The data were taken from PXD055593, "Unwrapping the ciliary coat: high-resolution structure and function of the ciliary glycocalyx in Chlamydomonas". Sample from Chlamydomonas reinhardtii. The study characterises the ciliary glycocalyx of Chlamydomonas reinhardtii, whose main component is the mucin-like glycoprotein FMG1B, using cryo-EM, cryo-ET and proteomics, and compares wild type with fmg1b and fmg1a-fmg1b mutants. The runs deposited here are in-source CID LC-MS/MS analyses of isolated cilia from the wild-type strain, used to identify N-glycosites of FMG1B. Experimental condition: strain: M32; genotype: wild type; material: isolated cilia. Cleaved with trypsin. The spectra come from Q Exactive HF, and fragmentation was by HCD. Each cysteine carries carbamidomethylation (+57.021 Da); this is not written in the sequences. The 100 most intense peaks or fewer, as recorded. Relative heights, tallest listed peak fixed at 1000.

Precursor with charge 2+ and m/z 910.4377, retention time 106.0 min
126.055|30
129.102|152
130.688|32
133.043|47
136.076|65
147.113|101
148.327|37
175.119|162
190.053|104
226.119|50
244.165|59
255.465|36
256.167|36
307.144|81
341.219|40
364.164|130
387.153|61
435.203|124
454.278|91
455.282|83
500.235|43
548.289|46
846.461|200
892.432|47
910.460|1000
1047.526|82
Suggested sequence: (+42.01)-M(+15.99)NNNKLDEAAILAGCK (confidence 0.90)
Modified residues: acetylation on the N-terminus and oxidation on M1
Formula: C74H126N22O27S2
Monoisotopic mass: 1818.8604 Da
Intensity explained: 33%
Cleavages seen: 7 of 15
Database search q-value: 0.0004
Species: Chlamydomonas reinhardtii
Observed mass: 1818.861 Da
Explained peaks: 129.102 [y1-H2O]; 133.043 [imm. C(cam)]; 147.113 [y1]; 190.053 [b1]; 256.167 [int. AAI]; 307.144 [y2]; 364.164 [y3]; 387.153 [int. DEAA]; 435.203 [y4]; 548.289 [y5]; 1047.526 [y10]